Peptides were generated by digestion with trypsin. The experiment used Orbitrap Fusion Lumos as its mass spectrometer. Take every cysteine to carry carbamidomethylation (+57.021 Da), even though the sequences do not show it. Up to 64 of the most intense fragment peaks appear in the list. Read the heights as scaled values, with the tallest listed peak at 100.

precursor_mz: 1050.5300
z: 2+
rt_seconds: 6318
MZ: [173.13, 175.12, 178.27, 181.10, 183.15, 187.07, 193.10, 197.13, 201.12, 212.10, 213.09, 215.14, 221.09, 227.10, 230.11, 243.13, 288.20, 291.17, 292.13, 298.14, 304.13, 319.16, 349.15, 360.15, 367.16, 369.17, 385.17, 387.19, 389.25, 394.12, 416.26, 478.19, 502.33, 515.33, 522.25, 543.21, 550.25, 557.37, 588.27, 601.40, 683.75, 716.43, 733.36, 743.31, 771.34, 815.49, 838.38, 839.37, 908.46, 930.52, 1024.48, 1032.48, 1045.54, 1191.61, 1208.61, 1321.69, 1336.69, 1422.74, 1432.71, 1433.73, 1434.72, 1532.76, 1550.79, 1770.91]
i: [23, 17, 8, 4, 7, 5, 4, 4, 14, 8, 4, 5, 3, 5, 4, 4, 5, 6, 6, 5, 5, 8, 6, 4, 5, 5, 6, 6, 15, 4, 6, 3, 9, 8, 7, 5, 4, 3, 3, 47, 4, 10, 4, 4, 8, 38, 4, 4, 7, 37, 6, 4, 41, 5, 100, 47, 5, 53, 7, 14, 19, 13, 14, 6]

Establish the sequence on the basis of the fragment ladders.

The neutral mass of the precursor (m/z 1050.5300, 2+) is 2099.045 Da.

Reading the y ions from the C-terminus, with water plus a proton (19.018) as the start:
y1 175.12: +156.10 = R
y2 288.20: +113.08 = L/I
y3 389.25: +101.05 = T
y4 502.33: +113.08 = L/I
y5 601.40: +99.07 = V
y6 716.43: +115.03 = D
y7 815.49: +99.06 = V
y8 930.52: +115.03 = D
y9 1045.54: +115.02 = D
y10 1208.61: +163.07 = Y
y11 1321.69: +113.08 = L/I
y12 1422.74: +101.05 = T
y13 1550.79: +128.05 = Q
From the last y ion to the whole peptide (MH+): 549.26 = a gap, not read here

b ladder as read from the N-terminus, with a proton (1.007) as the base:
b2 201.12: +200.11 = possibly L/I + S, or T + V
b ion 387.19: +186.07 = possibly W, or A + D, or E + G
b ion 550.25: +163.06 = Y

Reading, N- to C-terminus: [200.11][186.07]YQTLYDDVDVLTLR (unresolved stretches are given as masses). Mass does not tell L from I, so L stands for either.

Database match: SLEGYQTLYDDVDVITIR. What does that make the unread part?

- SL: calculated 200.116, observed 200.11
- EG: calculated 186.064, observed 186.07
The peptide's calculated mass is 2099.042 Da.

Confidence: 99%
What each peak is:
y1+ +R: 175.12
y2+ +I: 288.20
y3+ +T: 389.25
y4+ +I: 502.33
y5+ +V: 601.40
y6+ +D: 716.43
y7+ +V: 815.49
y8+ +D: 930.52
y9+ +D: 1045.54
y10+ +Y: 1208.61
y11+ +L: 1321.69
y12+ +T: 1422.74
y13+ +Q: 1550.79
b2+ +SL: 201.12
b4+ +EG: 387.19
b5+ +Y: 550.25
b4-H2O+: 369.17
a2+: 173.13
a5+: 522.25
int(EG): 187.07
int(GY-CO): 193.10
int(TL-H2O): 197.13
int(QT-H2O): 212.10
int(TL): 215.14
int(GY): 221.09
int(QT): 230.11
int(LE): 243.13
int(YQ): 292.13
int(GYQ): 349.15
int(YDD): 394.12
int(EGYQ): 478.19